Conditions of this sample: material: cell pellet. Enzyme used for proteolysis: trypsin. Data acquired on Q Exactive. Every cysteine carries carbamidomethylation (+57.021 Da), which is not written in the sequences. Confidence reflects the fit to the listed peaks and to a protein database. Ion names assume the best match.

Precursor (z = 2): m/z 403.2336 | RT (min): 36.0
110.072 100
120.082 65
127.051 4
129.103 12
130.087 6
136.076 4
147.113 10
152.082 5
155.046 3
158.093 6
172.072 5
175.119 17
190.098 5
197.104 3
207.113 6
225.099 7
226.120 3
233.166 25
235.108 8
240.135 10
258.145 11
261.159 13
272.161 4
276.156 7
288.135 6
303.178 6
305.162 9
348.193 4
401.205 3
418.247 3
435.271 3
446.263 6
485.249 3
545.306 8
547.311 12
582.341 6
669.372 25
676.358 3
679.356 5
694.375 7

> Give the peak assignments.
147.113 (y1+) | 261.159 (y2+) | 172.072 (b2+) | 545.306 (b5+) | 129.103 (y1-H2O+) | 130.087 (y1-NH3+) | 155.046 (b2-NH3+) | 120.082 (F immonium)

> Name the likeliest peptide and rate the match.
GNIFLNK
Chance of being right: 90%